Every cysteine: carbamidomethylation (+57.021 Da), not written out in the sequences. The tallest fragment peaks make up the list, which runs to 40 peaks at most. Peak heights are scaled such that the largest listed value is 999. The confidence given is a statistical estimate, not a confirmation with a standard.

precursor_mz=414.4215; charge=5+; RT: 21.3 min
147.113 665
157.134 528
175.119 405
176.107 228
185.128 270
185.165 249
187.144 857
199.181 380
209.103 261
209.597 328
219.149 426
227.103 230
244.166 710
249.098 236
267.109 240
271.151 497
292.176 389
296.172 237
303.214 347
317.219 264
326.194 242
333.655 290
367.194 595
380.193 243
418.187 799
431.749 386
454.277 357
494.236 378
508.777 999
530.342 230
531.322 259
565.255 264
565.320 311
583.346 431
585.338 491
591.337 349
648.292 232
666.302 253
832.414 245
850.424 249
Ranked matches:
1. RNM(+15.99)FTIALNEGTLHHAVK 99%
Chemical formula: C90H146N28O26S; Monoisotopic mass: 2067.0684 Da; Share of listed intensity explained: 35%; Source protein: Small ribosomal subunit protein uS5 (rpsE, B6EPU2); Protein positions: 69-86; Measured neutral mass: 2067.071 Da; Residues the ladder does not order: R1-N2, I6-A7, L8-E10, G11-L13, A16-V17
Peak labels: y1 at 147.11, y3 at 317.22, y4 at 454.28, y5 at 591.34, y5(2+) at 296.17, y8(2+) at 431.75, b2 at 271.15, b3 at 418.19, b3(2+) at 209.60, b4 at 565.26, b5 at 666.30, b5(2+) at 333.66, b7 at 850.42, b5-H2O at 648.29, b7-H2O at 832.41

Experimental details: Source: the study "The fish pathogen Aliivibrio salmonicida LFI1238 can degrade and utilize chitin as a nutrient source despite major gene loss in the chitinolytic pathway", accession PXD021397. The sample was sourced from Aliivibrio salmonicida LFI1238. Proteins were digested with trypsin. The fragmentation method was HCD, and the measurements were made on Q Exactive.